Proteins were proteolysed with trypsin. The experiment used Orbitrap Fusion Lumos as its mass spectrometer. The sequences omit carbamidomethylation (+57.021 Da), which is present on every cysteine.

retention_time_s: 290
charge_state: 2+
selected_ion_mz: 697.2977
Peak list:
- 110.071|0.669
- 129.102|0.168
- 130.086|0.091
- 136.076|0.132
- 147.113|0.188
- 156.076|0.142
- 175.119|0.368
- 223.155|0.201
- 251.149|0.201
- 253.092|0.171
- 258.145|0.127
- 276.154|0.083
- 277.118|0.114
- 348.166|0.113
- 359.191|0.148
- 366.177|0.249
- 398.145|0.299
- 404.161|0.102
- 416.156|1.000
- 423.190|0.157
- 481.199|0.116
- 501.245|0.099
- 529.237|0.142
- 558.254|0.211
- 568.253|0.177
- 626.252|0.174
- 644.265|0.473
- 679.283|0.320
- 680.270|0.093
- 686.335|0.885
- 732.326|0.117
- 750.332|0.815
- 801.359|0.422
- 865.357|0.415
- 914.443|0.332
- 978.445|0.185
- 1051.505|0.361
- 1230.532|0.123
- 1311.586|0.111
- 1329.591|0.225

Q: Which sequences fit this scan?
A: YDHLDPTEM(+15.99)EK
Assignment confidence: 0.99

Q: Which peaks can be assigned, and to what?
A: 110.07 = H immonium | 129.10 = y1-H2O | 130.09 = y1-NH3 | 136.08 = Y immonium | 147.11 = y1 | 223.16 = internal HL-CO | 251.15 = internal HL | 253.09 = internal DH | 258.15 = y2-H2O | 276.15 = y2 | 359.19 = y3-CH4SO | 366.18 = internal DHL | 398.15 = b3-H2O | 416.16 = b3 | 423.19 = y3 | 481.20 = internal DHLD | 501.25 = a4 | 529.24 = b4 | 558.25 = y9^2+ | 626.25 = b5-H2O | 644.27 = b5 | 686.34 = y6-CH4SO | 732.33 = y6-H2O | 750.33 = y6 | 801.36 = y7-CH4SO | 865.36 = y7 | 914.44 = y8-CH4SO | 978.45 = y8 | 1051.51 = y9-CH4SO | 1230.53 = y10

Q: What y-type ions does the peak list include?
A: y1, y2, y3, y6, y7, y8, y9 and y10.

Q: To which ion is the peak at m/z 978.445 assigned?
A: mz=978.445; ion=y8; description=the last 8 residues (LDPTEMEK), charge 1+

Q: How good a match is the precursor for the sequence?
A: Calculation gives m/z 697.3006, hence an error of -4.2 ppm.